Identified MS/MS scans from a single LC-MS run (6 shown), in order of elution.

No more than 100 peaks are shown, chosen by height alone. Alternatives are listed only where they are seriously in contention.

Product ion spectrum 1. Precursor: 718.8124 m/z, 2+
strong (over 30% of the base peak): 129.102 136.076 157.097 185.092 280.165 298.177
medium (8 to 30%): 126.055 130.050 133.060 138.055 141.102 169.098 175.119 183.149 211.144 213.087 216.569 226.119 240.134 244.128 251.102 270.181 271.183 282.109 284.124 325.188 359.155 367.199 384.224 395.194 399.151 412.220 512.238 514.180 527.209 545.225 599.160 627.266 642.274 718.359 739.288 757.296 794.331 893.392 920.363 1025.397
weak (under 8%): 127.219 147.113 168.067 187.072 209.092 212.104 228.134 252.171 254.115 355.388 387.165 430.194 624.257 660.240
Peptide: SPLNPDADDKDYS (confidence 85%)
Monoisotopic mass: 1435.6103 Da
Bond coverage: 5 of 12
Annotation: 512.238 = y4 | 627.266 = y5 | 1025.397 = y9 | 185.092 = b2 | 298.177 = b3 | 412.220 = b4 | 251.102 = y2-H2O | 280.165 = b3-H2O | 395.194 = b4-NH3 | 157.097 = a2 | 270.181 = a3 | 384.224 = a4 | 183.149 = int. PL-CO | 187.072 = int. DA | 211.144 = int. PL | 212.104 = int. NP | 213.087 = int. PD | 228.134 = int. LN | 244.128 = int. DK | 284.124 = int. PDA | 325.188 = int. PLN | 359.155 = int. DDK | 399.151 = int. PDAD | 430.194 = int. ADDK | 514.180 = int. PDADD | 642.274 = int. PDADDK | 136.076 = immonium Y

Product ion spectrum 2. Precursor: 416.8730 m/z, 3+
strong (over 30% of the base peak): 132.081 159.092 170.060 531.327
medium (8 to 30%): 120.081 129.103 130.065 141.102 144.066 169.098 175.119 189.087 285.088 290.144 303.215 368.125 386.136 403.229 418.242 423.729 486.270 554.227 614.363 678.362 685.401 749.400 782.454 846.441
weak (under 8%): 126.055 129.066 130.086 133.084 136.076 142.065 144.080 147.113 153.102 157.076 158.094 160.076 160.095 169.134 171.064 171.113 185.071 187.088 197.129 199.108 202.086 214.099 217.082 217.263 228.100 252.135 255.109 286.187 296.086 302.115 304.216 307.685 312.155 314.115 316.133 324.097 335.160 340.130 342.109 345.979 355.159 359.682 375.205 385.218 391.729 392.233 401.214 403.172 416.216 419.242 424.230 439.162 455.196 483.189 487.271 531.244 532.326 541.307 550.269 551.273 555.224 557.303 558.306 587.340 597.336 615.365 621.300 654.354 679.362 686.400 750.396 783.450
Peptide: WDTPAM(+15.99)IDRK (confidence 99%)
Monoisotopic mass: 1247.5969 Da
Bond coverage: 7 of 9
Annotation: 147.113 = y1 | 303.215 = y2 | 531.327 = y4 | 678.362 = y5 | 749.400 = y6 | 375.205 = y6++ | 423.729 = y7++ | 302.115 = b2 | 129.103 = y1-H2O | 130.086 = y1-NH3 | 286.187 = y2-NH3 | 401.214 = y3-NH3 | 614.363 = y5-CH4SO | 685.401 = y6-CH4SO | 782.454 = y7-CH4SO | 391.729 = y7-CH4SO++ | 316.133 = int. PAM(+15.99) | 385.218 = int. IDR | 159.092 = immonium W | 160.095 = immonium W isotope | 304.216 = y2 isotope | 392.233 = y7-CH4SO++ isotope | 424.230 = y7++ isotope | 532.326 = y4 isotope | 615.365 = y5-CH4SO isotope | 679.362 = y5 isotope | 686.400 = y6-CH4SO isotope

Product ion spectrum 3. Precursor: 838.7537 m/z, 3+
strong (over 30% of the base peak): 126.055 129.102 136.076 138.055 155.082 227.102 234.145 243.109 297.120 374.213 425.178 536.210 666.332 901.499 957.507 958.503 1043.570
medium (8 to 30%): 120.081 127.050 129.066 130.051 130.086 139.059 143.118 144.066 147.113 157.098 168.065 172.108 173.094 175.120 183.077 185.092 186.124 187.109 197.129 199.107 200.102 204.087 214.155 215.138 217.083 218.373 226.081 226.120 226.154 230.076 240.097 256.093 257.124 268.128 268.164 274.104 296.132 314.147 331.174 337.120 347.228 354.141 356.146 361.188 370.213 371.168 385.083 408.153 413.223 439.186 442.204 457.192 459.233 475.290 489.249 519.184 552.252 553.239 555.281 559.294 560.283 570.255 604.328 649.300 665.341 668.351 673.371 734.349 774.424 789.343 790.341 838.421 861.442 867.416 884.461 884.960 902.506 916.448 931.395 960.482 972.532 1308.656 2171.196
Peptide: QANQQIPEETM(+15.99)GKAAPSIEQISK (confidence 99%)
Monoisotopic mass: 2513.2432 Da
Bond coverage: 13 of 22
Annotation: 147.113 = y1 | 234.145 = y2 | 347.228 = y3 | 475.290 = y4 | 604.328 = y5 | 901.499 = y8 | 972.532 = y9 | 1043.570 = y10 | 916.448 = y17++ | 200.102 = b2 | 314.147 = b3 | 442.204 = b4 | 570.255 = b5 | 129.102 = y1-H2O | 130.086 = y1-NH3 | 884.461 = y8-NH3 | 183.077 = b2-NH3 | 296.132 = b3-H2O | 297.120 = b3-NH3 | 425.178 = b4-NH3 | 552.252 = b5-H2O | 553.239 = b5-NH3 | 665.341 = b6-H2O | 172.108 = a2 | 356.146 = int. PEE | 371.168 = int. NQQ | 457.192 = int. PEET | 902.506 = y8 isotope

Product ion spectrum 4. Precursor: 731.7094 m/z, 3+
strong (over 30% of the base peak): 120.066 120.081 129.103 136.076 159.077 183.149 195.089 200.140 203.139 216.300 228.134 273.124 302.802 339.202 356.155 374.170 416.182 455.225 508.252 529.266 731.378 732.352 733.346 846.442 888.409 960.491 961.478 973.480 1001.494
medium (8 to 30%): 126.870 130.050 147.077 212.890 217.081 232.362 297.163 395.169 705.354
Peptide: TGNTVGDKDIPIQAGHELNIT (confidence 90%)
Monoisotopic mass: 2192.1073 Da
Bond coverage: 6 of 20
Annotation: 120.066 = y1 | 159.077 = b2 | 273.124 = b3 | 374.170 = b4 | 888.409 = b9 | 1001.494 = b10 | 356.155 = b4-H2O | 455.225 = b5-H2O | 339.202 = int. PIQ | 395.169 = int. AGHE | 416.182 = int. GDKD

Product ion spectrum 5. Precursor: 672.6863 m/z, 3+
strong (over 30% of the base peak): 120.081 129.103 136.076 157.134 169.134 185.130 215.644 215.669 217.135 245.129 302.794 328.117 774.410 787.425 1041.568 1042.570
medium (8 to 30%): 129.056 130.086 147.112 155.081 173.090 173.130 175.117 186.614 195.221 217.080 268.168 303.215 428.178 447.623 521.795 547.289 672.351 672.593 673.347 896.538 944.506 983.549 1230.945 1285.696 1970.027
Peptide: IATGSEATPFPGLNIDEKR (confidence 90%)
Monoisotopic mass: 2015.0324 Da
Bond coverage: 8 of 18
Annotation: 175.117 = y1 | 303.215 = y2 | 547.289 = y4 | 774.410 = y6 | 944.506 = y8 | 1041.568 = y9 | 1285.696 = y11 | 185.130 = b2 | 268.168 = b3-H2O | 157.134 = a2 | 120.081 = immonium F | 1042.570 = y9 isotope

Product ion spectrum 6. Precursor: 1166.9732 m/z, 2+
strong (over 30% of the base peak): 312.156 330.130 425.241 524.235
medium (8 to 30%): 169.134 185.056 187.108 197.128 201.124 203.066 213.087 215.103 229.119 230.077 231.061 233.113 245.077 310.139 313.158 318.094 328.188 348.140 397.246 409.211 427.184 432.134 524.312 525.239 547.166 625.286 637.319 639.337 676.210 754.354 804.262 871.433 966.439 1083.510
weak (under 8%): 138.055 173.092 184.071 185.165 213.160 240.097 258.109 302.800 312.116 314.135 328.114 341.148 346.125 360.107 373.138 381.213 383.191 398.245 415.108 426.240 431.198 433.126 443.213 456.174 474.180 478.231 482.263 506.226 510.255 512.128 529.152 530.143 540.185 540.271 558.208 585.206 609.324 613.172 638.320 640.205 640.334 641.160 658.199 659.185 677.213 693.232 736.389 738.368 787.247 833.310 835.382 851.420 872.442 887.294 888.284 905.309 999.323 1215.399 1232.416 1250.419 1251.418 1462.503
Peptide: NDSDDEQTEDTPDPVDIVDDV (confidence 99%)
Monoisotopic mass: 2331.9350 Da
Bond coverage: 10 of 20
Source protein: Uncharacterized protein (CNMCM8927_007681, A0AAN5YNG4)
Annotation: 233.113 = y2 | 348.140 = y3 | 871.433 = y8 | 1083.510 = y10 | 230.077 = b2 | 432.134 = b4 | 547.166 = b5 | 676.210 = b6 | 804.262 = b7 | 905.309 = b8 | 1250.419 = b11 | 1462.503 = b13 | 215.103 = y2-H2O | 330.130 = y3-H2O | 415.108 = b4-NH3 | 529.152 = b5-H2O | 530.143 = b5-NH3 | 658.199 = b6-H2O | 659.185 = b6-NH3 | 787.247 = b7-NH3 | 887.294 = b8-H2O | 888.284 = b8-NH3 | 1232.416 = b11-H2O | 310.139 = int. PDP | 312.156 = int. DPV | 314.135 = int. DTP | 318.094 = int. DSD | 328.114 = int. TED-H2O | 328.188 = int. VDI | 346.125 = int. TED | 425.241 = int. PVDI | 427.184 = int. DPVD | 443.213 = int. DIVD | 474.180 = int. DEQT | 524.235 = int. PDPVD | 637.319 = int. PDPVDI | 313.158 = int. DPV isotope | 426.240 = int. PVDI isotope | 525.239 = int. PDPVD isotope | 638.320 = int. PDPVDI isotope | 677.213 = b6 isotope | 872.442 = y8 isotope | 1251.418 = b11 isotope

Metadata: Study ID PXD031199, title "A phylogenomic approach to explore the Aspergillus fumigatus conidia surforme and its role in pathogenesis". Conditions of this sample: material: conidial surface peptides (trypsin shaving); medium: potato dextrose agar. Proteins were subjected to digestion with trypsin. Which instrument? Q Exactive HF.